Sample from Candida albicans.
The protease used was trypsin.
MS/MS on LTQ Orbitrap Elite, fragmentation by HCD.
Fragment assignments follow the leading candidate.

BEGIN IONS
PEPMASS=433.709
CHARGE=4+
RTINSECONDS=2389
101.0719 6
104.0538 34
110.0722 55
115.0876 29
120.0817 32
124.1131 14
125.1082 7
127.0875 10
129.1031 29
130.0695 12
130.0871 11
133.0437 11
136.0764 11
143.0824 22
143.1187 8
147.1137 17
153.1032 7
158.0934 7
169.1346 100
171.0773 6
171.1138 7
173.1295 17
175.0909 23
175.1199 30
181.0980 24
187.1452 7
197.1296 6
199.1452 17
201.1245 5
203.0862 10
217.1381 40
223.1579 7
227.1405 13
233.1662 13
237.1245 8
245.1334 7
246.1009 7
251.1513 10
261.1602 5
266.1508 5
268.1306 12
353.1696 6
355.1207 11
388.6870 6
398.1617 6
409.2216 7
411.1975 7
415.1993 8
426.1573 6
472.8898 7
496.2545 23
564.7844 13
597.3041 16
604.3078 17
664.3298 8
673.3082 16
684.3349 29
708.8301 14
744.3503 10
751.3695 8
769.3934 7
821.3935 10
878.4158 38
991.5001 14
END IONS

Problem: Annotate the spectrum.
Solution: imm(M) (104.0538); imm(H) (110.0722); int AA-CO (115.0876); imm(F) (120.0817); imm(C(cam)) (133.0437); int AA (143.0824); int LG-CO (143.1187); y1-NH3 (158.0934); int LG (171.1138); int MA-CO (175.0909); y1 (175.1199); int MA (203.0862); a2 (217.1381); int HL-CO (223.1579); b2 (245.1334); int HL (251.1513); int GC(+57.02)H (355.1207); y3 (409.2216); y7++ (411.1975); int AGC(+57.02)H (426.1573); y13+++ (472.8898); y4 (496.2545); y10++ (564.7844); y5 (597.3041); y12++ (673.3082); y6 (684.3349); y13++ (708.8301); y14++ (744.3503); y7 (821.3935); y8 (878.4158); y9 (991.5001)

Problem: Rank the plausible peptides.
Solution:
1. LMAAGC(+57.02)HLGHSTSSFR [high, 99%]

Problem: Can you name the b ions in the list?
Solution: b2.